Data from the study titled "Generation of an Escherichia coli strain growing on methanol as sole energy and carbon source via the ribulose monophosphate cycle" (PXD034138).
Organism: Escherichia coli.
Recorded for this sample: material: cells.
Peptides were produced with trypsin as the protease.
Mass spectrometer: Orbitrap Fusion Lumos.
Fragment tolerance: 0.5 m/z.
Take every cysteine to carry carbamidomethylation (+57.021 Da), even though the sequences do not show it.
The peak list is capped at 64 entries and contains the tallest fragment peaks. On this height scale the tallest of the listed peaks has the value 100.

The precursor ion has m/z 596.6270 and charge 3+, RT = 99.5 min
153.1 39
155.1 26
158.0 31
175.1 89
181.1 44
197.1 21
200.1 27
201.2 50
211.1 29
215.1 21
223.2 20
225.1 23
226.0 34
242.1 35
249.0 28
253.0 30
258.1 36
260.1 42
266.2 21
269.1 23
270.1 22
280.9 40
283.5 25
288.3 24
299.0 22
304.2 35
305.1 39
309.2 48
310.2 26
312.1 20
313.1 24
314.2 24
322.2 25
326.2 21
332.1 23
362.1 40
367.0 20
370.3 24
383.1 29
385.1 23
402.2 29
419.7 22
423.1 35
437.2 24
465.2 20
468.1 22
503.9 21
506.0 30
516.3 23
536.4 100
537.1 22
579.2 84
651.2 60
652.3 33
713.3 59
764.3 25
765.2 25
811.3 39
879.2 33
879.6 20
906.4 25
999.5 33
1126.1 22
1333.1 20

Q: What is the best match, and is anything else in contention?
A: (+43.01)-HQNKDGSVDIDTLFR, probability 90%

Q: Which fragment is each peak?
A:
153.1 → a1
155.1 → b2++
175.1 → y1
181.1 → b1
304.2 → y2-H2O or b8+++
309.2 → b2
322.2 → y2
326.2 → y5++
362.1 → b6++
423.1 → b3
503.9 → b9-H2O++
536.4 → y4
651.2 → y5
652.3 → y5 13C
764.3 → y6
879.2 → y7

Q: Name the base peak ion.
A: The ion at m/z 536.4 is y4, corresponding to the last 4 residues (TLFR), charge 1+.

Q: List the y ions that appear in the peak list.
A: y1, y2, y4, y5, y6 and y7.

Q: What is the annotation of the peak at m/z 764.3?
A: m/z 764.3 corresponds to y6, i.e. the last 6 residues (IDTLFR), charge 1+.